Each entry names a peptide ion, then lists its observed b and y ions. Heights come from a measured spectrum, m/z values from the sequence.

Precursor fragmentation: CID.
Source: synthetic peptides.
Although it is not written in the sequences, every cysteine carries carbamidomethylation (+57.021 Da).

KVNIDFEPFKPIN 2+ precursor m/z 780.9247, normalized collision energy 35
342.214 = 2 <b3+>
343.198 = 37 <y3+>
455.298 = 10 <b4+>
471.293 = 8 <y4+>
472.248 = 2 <b8++>
553.779 = 3 <y9++>
570.325 = 32 <b5+>
618.361 = 3 <y5+>
658.356 = 12 <b11++>
667.343 = 2 <y11++>
715.414 = 100 <y6+>
716.877 = 20 <y12++>
717.393 = 17 <b6+>
844.456 = 10 <y7+>
846.436 = 86 <b7+>
943.488 = 3 <b8+>
991.525 = 31 <y8+>
1090.557 = 31 <b9+>
1106.552 = 23 <y9+>
1218.652 = 96 <b10+>
1219.636 = 60 <y10+>
1333.679 = 16 <y11+>
1432.747 = 8 <y12+>

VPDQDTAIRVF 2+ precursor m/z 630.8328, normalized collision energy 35
265.155 = 2 <y2+>
312.155 = 3 <b3+>
421.256 = 20 <y3+>
440.214 = 4 <b4+>
498.759 = 34 <b9++>
534.340 = 17 <y4+>
548.293 = 27 <b10++>
555.241 = 9 <b5+>
581.299 = 100 <y10++>
605.377 = 10 <y5+>
656.289 = 1 <b6+>
706.425 = 17 <y6+>
727.326 = 2 <b7+>
821.452 = 15 <y7+>
840.410 = 4 <b8+>
949.510 = 10 <y8+>
996.511 = 3 <b9+>
1064.537 = 14 <y9+>
1161.590 = 3 <y10+>

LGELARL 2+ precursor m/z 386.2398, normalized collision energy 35
132.102 = 20 <y1+>
171.113 = 66 <b2+>
288.203 = 33 <y2+>
300.155 = 72 <b3+>
301.187 = 25 <y5++>
320.692 = 46 <b6++>
329.698 = 25 <y6++>
359.240 = 100 <y3+>
413.239 = 38 <b4+>
472.324 = 92 <y4+>
484.277 = 9 <b5+>
601.367 = 90 <y5+>
640.378 = 27 <b6+>
658.388 = 76 <y6+>

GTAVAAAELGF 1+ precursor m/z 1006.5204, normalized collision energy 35
465.234 = 1 <y4+>
471.256 = 4 <b6+>
536.271 = 7 <y5+>
542.293 = 5 <b7+>
607.309 = 6 <y6+>
671.336 = 26 <b8+>
678.346 = 8 <y7+>
777.414 = 5 <y8+>
784.420 = 100 <b9+>
841.441 = 84 <b10+>
949.499 = 8 <y10+>

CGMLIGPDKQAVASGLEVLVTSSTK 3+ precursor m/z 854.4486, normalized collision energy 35
335.193 = 13 <y3+>
349.100 = 4 <b3+>
417.750 = 2 <y8++>
422.225 = 25 <y4+>
462.184 = 5 <b4+>
482.271 = 2 <y9++>
486.736 = 4 <b9++>
523.272 = 22 <y5+>
538.814 = 4 <y10++>
550.765 = 2 <b10++>
567.324 = 1 <y11++>
575.268 = 11 <b5+>
586.284 = 6 <b11++>
610.840 = 4 <y12++>
622.341 = 46 <y6+>
632.289 = 11 <b6+>
635.818 = 7 <b12++>
646.359 = 6 <y13++>
671.336 = 15 <b13++>
695.893 = 7 <y14++>
714.852 = 18 <b14++>
729.342 = 5 <b7+>
731.412 = 11 <y15++>
735.425 = 29 <y7+>
743.363 = 12 <b15++>
795.441 = 9 <y16++>
799.905 = 44 <b16++>
834.493 = 28 <y8+>
859.488 = 2 <y17++>
864.426 = 15 <b17++>
913.961 = 45 <b18++>
917.002 = 6 <y18++>
963.536 = 25 <y9+>
965.528 = 6 <y19++>
970.503 = 74 <b19++>
972.464 = 9 <b9+>
994.039 = 15 <y20++>
1020.037 = 58 <b20++>
1050.581 = 8 <y21++>
1070.561 = 100 <b21++>
1076.620 = 16 <y10+>
1100.523 = 11 <b10+>
1107.123 = 9 <y22++>
1114.077 = 48 <b22++>
1133.641 = 15 <y11+>
1157.593 = 11 <b23++>
1171.560 = 5 <b11+>
1172.643 = 7 <y23++>
1201.154 = 4 <y24++>
1208.117 = 11 <b24++>
1220.673 = 15 <y12+>
1270.628 = 6 <b12+>
1291.710 = 8 <y13+>
1341.665 = 2 <b13+>
1390.779 = 2 <y14+>
1428.697 = 2 <b14+>
1461.816 = 2 <y15+>

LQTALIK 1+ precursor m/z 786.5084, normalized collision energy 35
242.150 = 10 <b2+>
260.197 = 8 <y2+>
343.198 = 9 <b3+>
373.281 = 29 <y3+>
414.235 = 30 <b4+>
444.318 = 22 <y4+>
527.319 = 100 <b5+>
545.366 = 74 <y5+>
640.403 = 53 <b6+>
673.424 = 9 <y6+>